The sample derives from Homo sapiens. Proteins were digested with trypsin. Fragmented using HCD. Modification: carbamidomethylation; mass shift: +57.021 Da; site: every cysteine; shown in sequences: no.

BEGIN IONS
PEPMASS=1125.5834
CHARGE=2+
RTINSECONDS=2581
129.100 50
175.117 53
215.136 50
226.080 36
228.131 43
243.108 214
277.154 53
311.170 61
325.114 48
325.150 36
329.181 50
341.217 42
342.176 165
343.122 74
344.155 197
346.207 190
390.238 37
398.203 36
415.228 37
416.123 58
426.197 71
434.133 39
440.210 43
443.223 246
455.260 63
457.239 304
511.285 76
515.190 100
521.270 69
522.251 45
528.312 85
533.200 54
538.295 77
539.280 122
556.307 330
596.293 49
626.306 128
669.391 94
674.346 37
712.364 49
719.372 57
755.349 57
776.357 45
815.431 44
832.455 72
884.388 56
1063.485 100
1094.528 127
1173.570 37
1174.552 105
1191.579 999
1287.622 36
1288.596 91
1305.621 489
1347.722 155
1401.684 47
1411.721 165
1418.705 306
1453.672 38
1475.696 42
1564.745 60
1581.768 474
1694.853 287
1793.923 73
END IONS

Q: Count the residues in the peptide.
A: 18 residues long.

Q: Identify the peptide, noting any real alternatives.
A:
#1 ITNQVIYLNPPIEECRYK 99%

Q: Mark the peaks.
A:
mz,ion
129.100,y1-18
215.136,b2
228.131,internal QV
243.108,internal NQ
277.154,internal IY
311.170,b3-18
329.181,b3
341.217,internal QVI
342.176,internal NQV
344.155,internal TNQ
390.238,internal IYL
440.210,b4-17
443.223,internal TNQV
455.260,internal NQVI
457.239,b4
528.312,a5
538.295,b5-18
539.280,b5-17
556.307,b5
596.293,y9^2
626.306,y4
669.391,b6
755.349,y5
815.431,b7-17
832.455,b7
884.388,y6
1094.528,y8
1173.570,y9-18
1174.552,y9-17
1191.579,y9
1287.622,y10-18
1288.596,y10-17
1305.621,y10
1401.684,y11-17
1418.705,y11
1564.745,y12-17
1581.768,y12
1694.853,y13
1793.923,y14

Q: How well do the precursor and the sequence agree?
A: A theoretical m/z of 1125.5830 puts the error at +0.4 ppm.

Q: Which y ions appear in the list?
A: y4, y5, y6, y8, y9, y10, y11, y12, y13 and y14.